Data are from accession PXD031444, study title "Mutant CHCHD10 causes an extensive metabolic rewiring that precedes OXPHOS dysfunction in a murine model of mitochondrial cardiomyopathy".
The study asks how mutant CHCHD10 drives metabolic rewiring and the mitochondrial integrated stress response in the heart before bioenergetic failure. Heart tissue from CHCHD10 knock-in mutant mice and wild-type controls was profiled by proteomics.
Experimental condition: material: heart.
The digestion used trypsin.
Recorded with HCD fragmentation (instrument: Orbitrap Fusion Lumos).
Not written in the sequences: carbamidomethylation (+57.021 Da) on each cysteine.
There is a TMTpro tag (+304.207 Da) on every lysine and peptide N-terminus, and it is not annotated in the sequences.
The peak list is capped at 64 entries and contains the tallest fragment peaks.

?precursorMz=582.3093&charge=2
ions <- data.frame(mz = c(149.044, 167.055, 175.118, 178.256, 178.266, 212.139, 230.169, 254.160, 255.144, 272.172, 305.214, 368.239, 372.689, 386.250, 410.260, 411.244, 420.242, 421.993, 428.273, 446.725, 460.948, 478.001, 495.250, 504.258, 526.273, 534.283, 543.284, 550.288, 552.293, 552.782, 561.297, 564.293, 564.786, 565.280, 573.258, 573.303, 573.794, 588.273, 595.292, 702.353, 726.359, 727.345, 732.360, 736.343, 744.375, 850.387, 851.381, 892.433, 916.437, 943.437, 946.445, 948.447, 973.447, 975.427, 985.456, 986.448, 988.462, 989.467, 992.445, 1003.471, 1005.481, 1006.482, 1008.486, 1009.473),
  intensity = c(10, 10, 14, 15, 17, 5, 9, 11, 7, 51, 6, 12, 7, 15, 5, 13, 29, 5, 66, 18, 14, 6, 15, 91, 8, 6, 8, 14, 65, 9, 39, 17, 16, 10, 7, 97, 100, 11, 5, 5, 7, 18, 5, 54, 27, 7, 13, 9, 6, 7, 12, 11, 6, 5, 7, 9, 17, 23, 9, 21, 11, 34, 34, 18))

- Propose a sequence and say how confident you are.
    DNSDRPR	0.95

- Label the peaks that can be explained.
  175.118 is y(1), 254.160 is y(2)-H2O, 255.144 is y(2)-NH3, 272.172 is y(2), 305.214 is cleaved tag, 372.689 is y(6)++, 410.260 is y(3)-H2O, 411.244 is y(3)-NH3, 420.242 is b(1), 428.273 is y(3), 446.725 is b(5)++, 495.250 is b(6)++, 526.273 is y(4)-NH3, 534.283 is b(2), 573.303 is parent-H2O++, 573.794 is parent-NH3++, 726.359 is y(6)-H2O, 727.345 is y(6)-NH3, 736.343 is b(4), 744.375 is y(6), 892.433 is b(5)

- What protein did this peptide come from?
  Histidine-rich glycoprotein (Hrg, Q9ESB3), residues 296 to 302.